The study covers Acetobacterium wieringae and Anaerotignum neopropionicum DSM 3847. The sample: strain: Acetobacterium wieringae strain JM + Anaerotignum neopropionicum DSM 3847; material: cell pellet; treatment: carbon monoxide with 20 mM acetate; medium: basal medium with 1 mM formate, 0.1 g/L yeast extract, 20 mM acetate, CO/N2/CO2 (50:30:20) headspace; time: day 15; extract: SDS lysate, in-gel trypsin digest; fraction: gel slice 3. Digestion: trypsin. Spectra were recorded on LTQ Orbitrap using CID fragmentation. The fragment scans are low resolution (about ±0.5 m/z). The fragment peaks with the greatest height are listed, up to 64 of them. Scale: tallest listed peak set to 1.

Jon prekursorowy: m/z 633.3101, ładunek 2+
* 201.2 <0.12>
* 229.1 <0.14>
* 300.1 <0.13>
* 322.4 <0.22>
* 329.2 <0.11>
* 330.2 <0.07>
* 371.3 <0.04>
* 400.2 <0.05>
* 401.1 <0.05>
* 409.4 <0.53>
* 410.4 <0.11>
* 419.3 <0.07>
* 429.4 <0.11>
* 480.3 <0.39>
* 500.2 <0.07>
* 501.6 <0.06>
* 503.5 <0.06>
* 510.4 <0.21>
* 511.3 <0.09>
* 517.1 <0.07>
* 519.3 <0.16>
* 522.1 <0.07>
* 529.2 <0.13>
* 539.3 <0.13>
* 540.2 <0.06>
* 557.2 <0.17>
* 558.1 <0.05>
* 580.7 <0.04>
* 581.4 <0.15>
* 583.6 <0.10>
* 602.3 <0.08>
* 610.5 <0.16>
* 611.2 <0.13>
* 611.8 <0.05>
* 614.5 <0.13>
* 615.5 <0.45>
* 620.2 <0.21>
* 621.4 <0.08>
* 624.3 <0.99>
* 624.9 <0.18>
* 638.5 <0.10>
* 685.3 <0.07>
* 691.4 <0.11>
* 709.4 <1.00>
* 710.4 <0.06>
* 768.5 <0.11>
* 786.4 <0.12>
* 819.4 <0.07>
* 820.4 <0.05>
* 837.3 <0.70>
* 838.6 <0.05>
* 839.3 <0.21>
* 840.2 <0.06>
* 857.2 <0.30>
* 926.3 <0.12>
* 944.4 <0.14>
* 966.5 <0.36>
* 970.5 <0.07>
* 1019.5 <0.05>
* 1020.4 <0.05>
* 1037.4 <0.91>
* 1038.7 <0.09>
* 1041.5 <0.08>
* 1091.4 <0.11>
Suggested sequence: VEAEQAGTASFR
Confidence in the match: 99%
Mods: none
Formula: C53H84N16O20
Calculated mass: 1264.6048 Da
Mass error: +0.7 ppm
Cleavages seen: 10 of 11
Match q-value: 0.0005
Protein: Hydroxyethylthiazole kinase (thiM, A0A5D0WJQ8)
Position in protein: 239-250
Residues whose order the peaks leave open: V1-E2
Peak identities:
709.4	y7
624.3	precursor-H2O²⁺
1037.4	y10
837.3	y8
409.4	y3
480.3	y4
966.5	y9
857.2	b9
322.4	y2
510.4	y10-H2O²⁺
620.2	y6-H2O
839.3	b9-H2O
557.2	b5
519.3	y10²⁺
581.4	y5
229.1	b2
944.4	b10
300.1	b3
611.2	b6-NH3
529.2	a5
539.3	b5-H2O
786.4	b8
926.3	b10-H2O
201.2	a2
429.4	b4
1091.4	b11
410.4	y3 iso1
638.5	y6
621.4	y6-H2O iso1
685.3	b7
419.3	y8²⁺
819.4	y8-H2O
710.4	y7 iso1
840.2	b9-H2O iso1
1020.4	y10-NH3
558.1	b5 iso1
1019.5	y10-H2O